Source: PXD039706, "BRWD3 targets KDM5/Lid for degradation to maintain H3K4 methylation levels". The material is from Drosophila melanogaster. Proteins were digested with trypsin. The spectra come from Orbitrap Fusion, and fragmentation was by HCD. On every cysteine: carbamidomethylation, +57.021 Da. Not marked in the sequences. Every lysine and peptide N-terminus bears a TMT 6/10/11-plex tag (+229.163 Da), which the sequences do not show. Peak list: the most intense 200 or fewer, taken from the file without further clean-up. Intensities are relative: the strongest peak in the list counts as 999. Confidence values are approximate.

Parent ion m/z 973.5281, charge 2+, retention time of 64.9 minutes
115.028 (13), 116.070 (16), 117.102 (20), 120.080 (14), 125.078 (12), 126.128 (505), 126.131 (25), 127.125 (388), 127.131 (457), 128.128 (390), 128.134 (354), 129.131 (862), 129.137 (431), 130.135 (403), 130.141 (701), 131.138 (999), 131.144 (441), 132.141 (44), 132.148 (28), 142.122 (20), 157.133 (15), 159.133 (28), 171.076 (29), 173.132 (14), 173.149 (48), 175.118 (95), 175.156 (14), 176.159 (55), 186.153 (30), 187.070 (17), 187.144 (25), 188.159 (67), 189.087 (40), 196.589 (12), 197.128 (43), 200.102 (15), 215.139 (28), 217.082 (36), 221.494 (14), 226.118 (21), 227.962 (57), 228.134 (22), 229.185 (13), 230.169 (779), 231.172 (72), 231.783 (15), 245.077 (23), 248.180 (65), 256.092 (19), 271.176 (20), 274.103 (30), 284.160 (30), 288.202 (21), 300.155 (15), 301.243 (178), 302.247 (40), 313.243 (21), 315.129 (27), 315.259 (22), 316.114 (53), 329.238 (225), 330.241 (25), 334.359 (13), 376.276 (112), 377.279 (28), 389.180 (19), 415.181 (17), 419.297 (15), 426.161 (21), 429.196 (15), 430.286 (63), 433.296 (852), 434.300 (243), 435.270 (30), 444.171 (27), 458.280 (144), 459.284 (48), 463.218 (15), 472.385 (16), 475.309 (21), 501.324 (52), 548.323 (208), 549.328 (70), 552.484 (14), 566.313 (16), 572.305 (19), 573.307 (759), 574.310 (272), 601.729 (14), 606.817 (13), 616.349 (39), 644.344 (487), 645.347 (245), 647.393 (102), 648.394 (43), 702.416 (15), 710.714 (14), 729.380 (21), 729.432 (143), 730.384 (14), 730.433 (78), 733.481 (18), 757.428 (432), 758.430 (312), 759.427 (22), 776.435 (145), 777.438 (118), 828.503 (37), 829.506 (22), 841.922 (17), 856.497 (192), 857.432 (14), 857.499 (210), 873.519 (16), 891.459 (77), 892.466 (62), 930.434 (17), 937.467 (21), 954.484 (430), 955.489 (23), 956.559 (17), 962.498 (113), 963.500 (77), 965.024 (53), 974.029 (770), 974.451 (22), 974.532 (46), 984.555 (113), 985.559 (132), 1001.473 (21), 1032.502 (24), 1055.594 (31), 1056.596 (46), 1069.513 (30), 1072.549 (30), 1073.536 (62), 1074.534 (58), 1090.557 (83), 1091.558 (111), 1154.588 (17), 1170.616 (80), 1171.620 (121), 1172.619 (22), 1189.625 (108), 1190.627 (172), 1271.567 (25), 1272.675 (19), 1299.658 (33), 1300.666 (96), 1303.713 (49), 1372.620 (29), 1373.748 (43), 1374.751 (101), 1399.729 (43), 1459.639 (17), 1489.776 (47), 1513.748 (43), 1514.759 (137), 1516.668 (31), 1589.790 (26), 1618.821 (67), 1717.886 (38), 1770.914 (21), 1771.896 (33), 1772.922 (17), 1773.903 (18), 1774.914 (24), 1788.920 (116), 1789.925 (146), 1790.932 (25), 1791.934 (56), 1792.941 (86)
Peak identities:
reporter ion: 126.128
reporter ion: 126.131
reporter ion: 127.125
reporter ion: 127.131
reporter ion: 128.128
reporter ion: 128.134
reporter ion: 129.131
reporter ion: 129.137
reporter ion: 130.135
reporter ion: 130.141
reporter ion: 131.138
reporter ion: 131.144
reporter ion 13C: 132.141
reporter ion 13C: 132.148
DA internal: 187.070
QA internal: 200.102
ED-CO internal: 217.082
VQ internal: 228.134
intact tag: 230.169
intact tag 13C: 231.172
ED internal: 245.077
DAI internal: 300.155
a1+: 301.243
a1+ 13C: 302.247
QAD internal: 315.129
EDA internal: 316.114
b1+: 329.238
b1+ 13C: 330.241
y1+: 376.276
y1+ 13C: 377.279
ADEV internal: 415.181
EDAI internal: 429.196
a2+: 430.286
y2+: 433.296
y2+ 13C: 434.300
QADE internal: 444.171
b2+: 458.280
b2+ 13C: 459.284
y3+: 548.323
y3+ 13C: 549.328
b3+: 573.307
b3+ 13C: 574.310
a4+: 616.349
b4+: 644.344
b4+ 13C: 645.347
y4+: 647.393
y4+ 13C: 648.394
a5+: 729.432
a5+ 13C: 730.433
b5+: 757.428
b5+ 13C: 758.430
b5+ 13C2: 759.427
y5+: 776.435
y5+ 13C: 777.438
a6+: 828.503
a6+ 13C: 829.506
b6+: 856.497
b6+ 13C: 857.499
y6+: 891.459
y6+ 13C: 892.466
a7+: 956.559
y7+: 962.498
y7+ 13C: 963.500
b7+: 984.555
b7+ 13C: 985.559
b8+: 1055.594
y8-H2O+: 1072.549
y8-NH3+: 1073.536
y8-NH3+ 13C: 1074.534
y8+: 1090.557
y8+ 13C: 1091.558
b9+: 1170.616
y9-H2O+: 1171.620
y9-H2O+ 13C: 1172.619
y9+: 1189.625
b10+: 1299.658
y11+: 1373.748
b12+: 1513.748
Likeliest peptide: VEDAIVQADEVDGK (prob. 0.99)
Calculated monoisotopic mass: 1945.0410 Da; Bond coverage: 13 of 13; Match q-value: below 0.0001; Protein match: Dolichyl-diphosphooligosaccharide--protein glycosyltransferase subunit 2 (OstDelta, Q7K110); Location: 187-200; Organism: Drosophila melanogaster; Order taken from the database: none